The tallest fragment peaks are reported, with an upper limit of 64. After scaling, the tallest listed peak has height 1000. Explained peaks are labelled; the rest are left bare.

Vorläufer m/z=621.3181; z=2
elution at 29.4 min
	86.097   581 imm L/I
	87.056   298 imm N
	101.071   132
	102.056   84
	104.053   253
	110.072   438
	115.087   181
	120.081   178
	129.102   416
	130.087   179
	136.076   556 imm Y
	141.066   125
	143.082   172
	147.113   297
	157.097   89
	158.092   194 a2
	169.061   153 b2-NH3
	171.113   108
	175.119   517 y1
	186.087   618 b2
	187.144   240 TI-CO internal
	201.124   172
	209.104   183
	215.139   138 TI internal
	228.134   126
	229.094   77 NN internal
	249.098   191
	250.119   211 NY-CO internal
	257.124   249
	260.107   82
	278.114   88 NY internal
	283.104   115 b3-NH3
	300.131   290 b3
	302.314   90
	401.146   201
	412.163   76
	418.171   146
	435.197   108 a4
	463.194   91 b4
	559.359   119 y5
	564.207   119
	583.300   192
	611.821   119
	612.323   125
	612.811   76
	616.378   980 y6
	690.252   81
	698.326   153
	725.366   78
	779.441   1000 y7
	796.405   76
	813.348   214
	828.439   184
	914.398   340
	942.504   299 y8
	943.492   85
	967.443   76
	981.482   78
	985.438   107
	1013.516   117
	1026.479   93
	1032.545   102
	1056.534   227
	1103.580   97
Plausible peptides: {"ANNYYGGTILR": "very high"}
Chemical formula: C55H84N16O17 | Share of listed intensity explained: 49% | Bonds covered: 6 of 10 | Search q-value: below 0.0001 | Source protein: Translation initiation factor beta propellor-like domain-containing protein (QR46_0692, A0A132NYV1) | Protein's organism: Giardia duodenalis
Probable co-eluting peptide: AANATDDFFNR [z=2] - b2 143.082, b3 257.124, y4 583.300, y5 698.326, y6 813.348, y7 914.398, y8 985.438

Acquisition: The sample comes from Giardia duodenalis assemblage B. Recorded for this sample: strain: WBC6; material: trophozoites; genotype: wild type (untransfected); medium: modified TYI-S-33. The proteins had been digested by trypsin. Recorded with HCD fragmentation (instrument: Q Exactive HF).